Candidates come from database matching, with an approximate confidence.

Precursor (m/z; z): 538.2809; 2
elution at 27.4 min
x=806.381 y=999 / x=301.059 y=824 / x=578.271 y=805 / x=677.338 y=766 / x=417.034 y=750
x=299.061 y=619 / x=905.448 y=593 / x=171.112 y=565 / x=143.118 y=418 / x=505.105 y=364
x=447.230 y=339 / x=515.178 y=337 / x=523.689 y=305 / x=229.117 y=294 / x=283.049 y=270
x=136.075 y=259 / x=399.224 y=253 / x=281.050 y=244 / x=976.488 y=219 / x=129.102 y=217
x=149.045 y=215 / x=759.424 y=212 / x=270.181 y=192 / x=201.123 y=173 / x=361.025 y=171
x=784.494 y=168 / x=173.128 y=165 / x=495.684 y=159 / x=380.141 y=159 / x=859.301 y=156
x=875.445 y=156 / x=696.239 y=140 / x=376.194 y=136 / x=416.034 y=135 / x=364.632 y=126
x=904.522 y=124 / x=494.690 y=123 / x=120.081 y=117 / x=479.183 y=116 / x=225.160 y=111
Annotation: 143.118: a2, 171.112: b2, 201.123: internal VE-28, 229.117: internal VE, 270.181: b3, 376.194: y3, 399.224: b4, 447.230: y4, 578.271: y5, 677.338: y6, 806.381: y7, 905.448: y8, 976.488: y9
Top hit: VAVEVMASNR
How sure: secure, 99%
Modifications: none
Chemical formula: C44H78N14O15S
Bond coverage: 7 of 9
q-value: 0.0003
Neutral mass: 1074.547 Da
Residues the ladder does not order: S8-R10

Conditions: Digest: trypsin. The mass spectrometer used was LTQ Orbitrap Elite, with HCD as the fragmentation method.